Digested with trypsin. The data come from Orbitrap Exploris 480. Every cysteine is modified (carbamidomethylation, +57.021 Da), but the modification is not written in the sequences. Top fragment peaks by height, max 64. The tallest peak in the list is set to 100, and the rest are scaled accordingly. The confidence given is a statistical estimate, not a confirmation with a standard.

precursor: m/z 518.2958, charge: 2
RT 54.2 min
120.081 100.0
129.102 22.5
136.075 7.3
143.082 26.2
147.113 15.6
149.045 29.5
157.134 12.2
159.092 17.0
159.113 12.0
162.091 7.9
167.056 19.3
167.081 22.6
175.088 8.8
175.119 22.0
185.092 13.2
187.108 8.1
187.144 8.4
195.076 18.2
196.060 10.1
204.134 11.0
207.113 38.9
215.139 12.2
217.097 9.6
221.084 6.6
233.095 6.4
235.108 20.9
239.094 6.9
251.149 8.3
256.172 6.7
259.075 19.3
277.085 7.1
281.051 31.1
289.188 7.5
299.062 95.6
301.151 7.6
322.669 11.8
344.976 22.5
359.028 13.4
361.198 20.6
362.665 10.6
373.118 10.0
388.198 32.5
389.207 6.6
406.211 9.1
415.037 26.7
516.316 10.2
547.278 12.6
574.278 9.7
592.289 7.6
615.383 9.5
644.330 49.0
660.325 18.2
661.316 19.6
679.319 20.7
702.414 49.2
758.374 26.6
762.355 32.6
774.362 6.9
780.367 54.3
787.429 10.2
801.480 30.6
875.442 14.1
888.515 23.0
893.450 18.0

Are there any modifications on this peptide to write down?
No modifications to list.

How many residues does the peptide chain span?
It contains 10 residues.

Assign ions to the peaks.
147.11 = y1 +K | 289.19 = y3 +AA | 516.32 = y5 +NI | 615.38 = y6 +V | 702.41 = y7 +S | 801.48 = y8 +V | 888.52 = y9 +S | 235.11 = b2 +FS | 129.10 = y1-H2O | 217.10 = b2-H2O | 207.11 = a2 | 301.15 = internal SVN | 120.08 = imm. F

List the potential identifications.
  FSVSVNIAAK (0.99)

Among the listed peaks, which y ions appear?
y1, y3, y5, y6, y7, y8 and y9.

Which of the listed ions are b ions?
b2.

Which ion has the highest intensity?
m/z 120.081 is assigned as imm. F, that is, the immonium ion of phenylalanine.

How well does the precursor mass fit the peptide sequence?
From the calculated m/z, 518.2953, an error of +1.0 ppm follows.